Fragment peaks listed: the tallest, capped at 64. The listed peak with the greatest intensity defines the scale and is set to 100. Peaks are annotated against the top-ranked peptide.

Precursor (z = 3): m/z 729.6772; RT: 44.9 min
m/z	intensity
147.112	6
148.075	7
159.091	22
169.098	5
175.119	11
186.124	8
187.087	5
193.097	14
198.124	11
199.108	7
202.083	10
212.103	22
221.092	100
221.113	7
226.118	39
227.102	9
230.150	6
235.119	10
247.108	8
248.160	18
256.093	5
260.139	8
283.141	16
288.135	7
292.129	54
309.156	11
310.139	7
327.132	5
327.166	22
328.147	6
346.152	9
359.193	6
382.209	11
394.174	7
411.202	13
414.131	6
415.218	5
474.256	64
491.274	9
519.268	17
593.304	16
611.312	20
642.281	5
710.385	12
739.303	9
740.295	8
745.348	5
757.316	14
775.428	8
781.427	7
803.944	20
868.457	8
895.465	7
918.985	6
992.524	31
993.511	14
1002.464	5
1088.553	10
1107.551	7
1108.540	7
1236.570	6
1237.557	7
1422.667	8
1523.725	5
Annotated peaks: y1 at 147.112, y2 at 248.160, y4 at 474.256, y5 at 611.312, y6 at 710.385, y7 at 781.427, y8 at 895.465, y9 at 992.524, y10 at 1107.551, y11 at 1236.570, y12 at 1422.667, y13 at 1523.725, b2 at 221.092, b3 at 292.129, y2-H2O at 230.150, y3-H2O at 359.193, y5-H2O at 593.304, y7-H2O²⁺ at 382.209, a2 at 193.097, PQ-CO internal at 198.124, PE-CO internal at 199.108, PN internal at 212.103, PQ internal at 226.118, PE internal at 227.102, HP internal at 235.119, TW-CO internal at 260.139, PNA internal at 283.141, TW internal at 288.135, PQT-H2O internal at 309.156, DPN internal at 327.132, PQT internal at 327.166, PNAVH internal at 519.268, PQTWED internal at 757.316, W immonium at 159.091
Candidates: {"YGAFPQTWEDPNAVHPETK": 0.99}
Modified residues: none; Mass error: +1.3 ppm; From protein: Inorganic pyrophosphatase (MMYC01_205040, A0A175W3S0); Residues: 233-251; Species: Madurella mycetomatis; Observed mass: 2186.010 Da

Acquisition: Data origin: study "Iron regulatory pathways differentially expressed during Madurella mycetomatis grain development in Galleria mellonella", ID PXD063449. The biological material was derived from Madurella mycetomatis. Sample conditions: strain: MM55; material: mycelia; treatment: iron limitation; time: 7 days; medium: iron-deplete yeast nitrogen base with glucose and glutamine, pH 6.5; extract: SDS lysate, FASP tryptic digest. Proteins were digested with trypsin. Measured on Q Exactive (HCD).